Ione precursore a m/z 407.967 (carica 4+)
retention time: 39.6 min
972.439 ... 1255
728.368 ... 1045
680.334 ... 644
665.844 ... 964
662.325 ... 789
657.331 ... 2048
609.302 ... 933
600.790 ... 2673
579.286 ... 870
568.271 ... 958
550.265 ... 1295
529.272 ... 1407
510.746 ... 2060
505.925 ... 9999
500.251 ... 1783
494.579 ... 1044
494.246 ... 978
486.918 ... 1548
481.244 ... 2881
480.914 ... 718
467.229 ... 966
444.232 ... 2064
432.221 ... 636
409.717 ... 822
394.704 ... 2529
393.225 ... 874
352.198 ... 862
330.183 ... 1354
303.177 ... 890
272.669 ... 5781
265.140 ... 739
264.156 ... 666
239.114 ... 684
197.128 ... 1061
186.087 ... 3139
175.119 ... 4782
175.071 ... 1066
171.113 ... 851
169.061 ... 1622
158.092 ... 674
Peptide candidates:
  LGQLTGRDEDNVRR 0.99
Modified residues: none; Chemical formula: C65H113N25O24; Matched intensity: 61%; Bonds covered: 8 of 13; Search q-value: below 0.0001; Protein: Carbamoyl phosphate synthase large chain (carB, Q5LUX9); Position in protein: 523-536; Organism: Ruegeria pomeroyi; Measured neutral mass: 1627.839 Da; Order not shown by the fragments: T5-D8, N11-R13
Peak labels: y1 = 175.119, y4 2+ = 272.669, y5 2+ = 330.183, y6 2+ = 394.704, y10 2+ = 609.302, y11 2+ = 665.844, y11 3+ = 444.232, y12 3+ = 486.918, y13 3+ = 505.925, b2 = 171.113, y1-NH3 = 158.092, y4-NH3 2+ = 264.156, y9-NH3 2+ = 550.265, y10-NH3 2+ = 600.790, y11-NH3 2+ = 657.331, internal GQ = 186.087

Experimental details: The study's record names Alteromonas macleodii and Ruegeria pomeroyi DSS-3. Proteins were cut into peptides with trypsin. The experiment used Orbitrap Fusion as its mass spectrometer.